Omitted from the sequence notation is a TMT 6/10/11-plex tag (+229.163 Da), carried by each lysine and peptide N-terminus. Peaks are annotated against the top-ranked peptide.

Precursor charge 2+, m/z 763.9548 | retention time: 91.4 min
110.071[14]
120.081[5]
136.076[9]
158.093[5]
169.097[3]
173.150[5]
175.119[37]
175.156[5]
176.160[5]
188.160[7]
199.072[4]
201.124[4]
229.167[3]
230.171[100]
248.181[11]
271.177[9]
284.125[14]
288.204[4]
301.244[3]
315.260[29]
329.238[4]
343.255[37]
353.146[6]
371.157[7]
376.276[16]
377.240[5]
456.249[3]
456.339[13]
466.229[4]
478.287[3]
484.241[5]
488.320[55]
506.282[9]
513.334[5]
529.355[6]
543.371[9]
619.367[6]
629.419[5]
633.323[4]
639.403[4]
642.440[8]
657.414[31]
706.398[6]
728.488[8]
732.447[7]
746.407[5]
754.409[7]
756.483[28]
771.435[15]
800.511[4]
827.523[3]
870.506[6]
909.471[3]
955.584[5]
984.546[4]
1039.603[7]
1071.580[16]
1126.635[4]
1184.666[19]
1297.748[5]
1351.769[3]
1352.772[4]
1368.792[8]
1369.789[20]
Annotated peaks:
ion	m/z
y1 +R	175.119
y2 +I	288.204
y4 +SL	488.320
y7 +PAD	771.435
y8 +V	870.506
y9 +N	984.546
y10 +S	1071.580
y11 +I	1184.666
b1 +I	343.255
b2 +I	456.339
b3 +S	543.371
b4 +N	657.414
b5 +V	756.483
b8 +PAD	1039.603
b9 +S	1126.635
y1-NH3	158.093
y2-NH3	271.177
y7-NH3	754.409
b4-H2O	639.403
a1	315.260
a4	629.419
a5	728.488
PA internal	169.097
IS internal	201.124
PAD internal	284.125
PADS internal	371.157
PADSL internal	484.241
whole tag	230.171
Proposed sequence: IISNVPADSLIR
Certainty: 0.90
Not ruled out: none
Mods: only the fixed ones; Formula: C65[13C]4H120N17[15N]O20; Calculated mass: 1525.9031 Da; Error: -5.3 ppm; Share of listed intensity explained: 69%; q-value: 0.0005; From protein: Tyrosine-protein kinase BAZ1B (BAZ1B, Q9UIG0); Location: 232-243; Precursor neutral mass: 1525.895 Da; Order not fixed by the main ion series: P6-D8

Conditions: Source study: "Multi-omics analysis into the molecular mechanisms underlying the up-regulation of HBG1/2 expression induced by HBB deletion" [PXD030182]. The analysed material came from Homo sapiens. Sample conditions: strain: HUDEP2; material: cells; mixed conditions: wild type and HBB knockout. The protease here was trypsin. Tandem mass spectra were obtained on LTQ Orbitrap by means of HCD fragmentation.